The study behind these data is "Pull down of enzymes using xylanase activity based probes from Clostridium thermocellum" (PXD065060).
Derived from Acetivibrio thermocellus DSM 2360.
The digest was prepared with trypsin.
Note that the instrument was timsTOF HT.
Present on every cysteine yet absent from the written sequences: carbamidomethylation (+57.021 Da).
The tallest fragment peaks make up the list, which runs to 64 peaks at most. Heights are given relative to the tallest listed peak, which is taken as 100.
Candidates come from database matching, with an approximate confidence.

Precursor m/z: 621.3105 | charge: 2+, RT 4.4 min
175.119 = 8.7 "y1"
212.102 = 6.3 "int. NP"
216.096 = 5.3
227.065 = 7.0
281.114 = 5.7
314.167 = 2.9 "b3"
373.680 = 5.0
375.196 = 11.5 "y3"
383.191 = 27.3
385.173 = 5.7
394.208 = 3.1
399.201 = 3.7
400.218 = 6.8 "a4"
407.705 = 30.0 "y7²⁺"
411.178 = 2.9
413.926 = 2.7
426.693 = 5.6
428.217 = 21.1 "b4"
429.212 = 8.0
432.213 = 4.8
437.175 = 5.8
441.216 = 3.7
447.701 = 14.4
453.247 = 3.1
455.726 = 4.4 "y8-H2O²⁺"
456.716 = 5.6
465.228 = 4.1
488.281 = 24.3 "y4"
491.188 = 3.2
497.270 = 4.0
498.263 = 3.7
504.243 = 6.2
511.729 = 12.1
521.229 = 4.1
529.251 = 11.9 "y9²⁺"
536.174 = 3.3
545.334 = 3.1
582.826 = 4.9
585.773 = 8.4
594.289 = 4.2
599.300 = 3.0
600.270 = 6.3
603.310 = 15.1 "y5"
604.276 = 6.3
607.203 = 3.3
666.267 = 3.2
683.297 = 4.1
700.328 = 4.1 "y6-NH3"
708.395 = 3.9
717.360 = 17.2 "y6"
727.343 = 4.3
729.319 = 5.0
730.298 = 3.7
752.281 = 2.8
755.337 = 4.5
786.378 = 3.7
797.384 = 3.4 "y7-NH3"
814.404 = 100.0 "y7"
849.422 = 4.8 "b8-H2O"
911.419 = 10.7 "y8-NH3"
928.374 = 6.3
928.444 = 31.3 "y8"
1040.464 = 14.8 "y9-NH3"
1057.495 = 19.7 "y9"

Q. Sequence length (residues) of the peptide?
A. Residue count: 11.

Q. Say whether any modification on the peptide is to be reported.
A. No modifications to list.

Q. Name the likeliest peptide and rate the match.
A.
  ALENPNDIEAR | 99%

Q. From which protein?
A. Iron-containing alcohol dehydrogenase (Cthe_0394, A3DCF3), residues 231 to 241.

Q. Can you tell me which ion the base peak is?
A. It is y7 at m/z 814.404: the last 7 residues (PNDIEAR), charge 1+.

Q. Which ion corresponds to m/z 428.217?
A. mz=428.217; ion=b4; description=the first 4 residues (ALEN), charge 1+

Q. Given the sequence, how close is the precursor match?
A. Expected m/z 621.3097; deviation +1.3 ppm.